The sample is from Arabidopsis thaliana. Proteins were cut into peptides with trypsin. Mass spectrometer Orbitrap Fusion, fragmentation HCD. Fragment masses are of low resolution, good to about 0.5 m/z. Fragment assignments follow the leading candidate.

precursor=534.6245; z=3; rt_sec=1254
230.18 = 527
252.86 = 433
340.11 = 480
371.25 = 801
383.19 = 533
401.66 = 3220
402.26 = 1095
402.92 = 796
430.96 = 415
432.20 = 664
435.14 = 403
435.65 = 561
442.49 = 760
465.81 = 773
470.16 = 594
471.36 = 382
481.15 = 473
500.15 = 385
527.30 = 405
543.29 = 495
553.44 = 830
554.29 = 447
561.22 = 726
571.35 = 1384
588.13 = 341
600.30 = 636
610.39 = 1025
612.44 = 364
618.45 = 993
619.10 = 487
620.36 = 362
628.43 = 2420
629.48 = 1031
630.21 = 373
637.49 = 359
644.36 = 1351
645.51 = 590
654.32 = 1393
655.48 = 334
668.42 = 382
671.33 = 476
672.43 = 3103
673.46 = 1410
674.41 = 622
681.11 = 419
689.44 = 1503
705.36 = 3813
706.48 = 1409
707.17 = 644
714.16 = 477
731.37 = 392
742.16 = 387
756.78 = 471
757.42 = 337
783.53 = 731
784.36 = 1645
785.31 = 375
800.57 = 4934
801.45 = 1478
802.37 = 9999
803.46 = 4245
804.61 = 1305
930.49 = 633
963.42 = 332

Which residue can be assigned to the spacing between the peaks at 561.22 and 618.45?
The gap comes to 57.23. The residue that fits is glycine (G), residue mass 57.02.

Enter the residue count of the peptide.
Residue count: 14.

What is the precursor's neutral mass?
Multiplying (m/z − 1.00728) by 3 gives a neutral mass of 1600.852 Da.

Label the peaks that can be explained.
y7 802.37
b7 800.57
y7 isotope 803.46
y6 705.36
y7++ 401.66
b6 672.43
y7-H2O 784.36
b7 isotope 801.45
b6 isotope 673.46
y6 isotope 706.48
b6-H2O 654.32
b5 571.35
a6 644.36
y5 618.45
b5-H2O 553.44
b3 371.25
y8++ 465.81
b7-NH3 783.53
y4 561.22
y3 432.20
y5-H2O 600.30
y8 930.49
a2 230.18
y7-H2O isotope 785.31

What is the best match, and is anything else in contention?
RTIVTTKPSGEQER (almost certain, 99%)